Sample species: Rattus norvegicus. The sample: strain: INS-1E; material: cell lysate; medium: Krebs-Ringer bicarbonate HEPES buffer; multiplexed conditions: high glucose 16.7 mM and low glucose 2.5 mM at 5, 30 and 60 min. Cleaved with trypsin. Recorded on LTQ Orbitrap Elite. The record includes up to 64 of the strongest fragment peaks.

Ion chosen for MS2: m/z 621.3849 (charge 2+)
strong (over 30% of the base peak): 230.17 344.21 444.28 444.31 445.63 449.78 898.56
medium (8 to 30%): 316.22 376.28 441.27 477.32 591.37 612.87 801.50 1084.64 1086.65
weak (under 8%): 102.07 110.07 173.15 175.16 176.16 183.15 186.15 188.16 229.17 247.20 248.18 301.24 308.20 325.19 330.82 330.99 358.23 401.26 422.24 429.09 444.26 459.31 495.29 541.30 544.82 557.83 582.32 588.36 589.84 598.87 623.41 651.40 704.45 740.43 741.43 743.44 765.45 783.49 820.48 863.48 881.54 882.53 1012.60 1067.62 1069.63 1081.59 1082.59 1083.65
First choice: [TMT6plex]-NPPINTK[TMT6plex]
Reliability: firm
Modifications: a TMT 6/10/11-plex tag on the N-terminus and a TMT 6/10/11-plex tag on K7
Formula: C50[13C]8H98N12[15N]2O15
Precursor mass error: +0.6 ppm
Share of listed intensity explained: 50%
Backbone bonds with an ion: 6 of 6
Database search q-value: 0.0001
Order not fixed by the main ion series: none
Annotated peaks: {"y1": 376.28, "y2": 477.32, "y3": 591.37, "y4": 704.45, "y5": 801.50, "y5²⁺": 401.26, "y6": 898.56, "y6²⁺": 449.78, "b1": 344.21, "b2": 441.27, "b4": 651.40, "b5": 765.45, "y2-H2O": 459.31, "y5-H2O": 783.49, "a1": 316.22, "a4": 623.41, "precursor-NH3²⁺": 612.87, "int(PPI)": 308.20, "int(PIN)": 325.19, "int(PPIN)": 422.24, "whole tag": 230.17}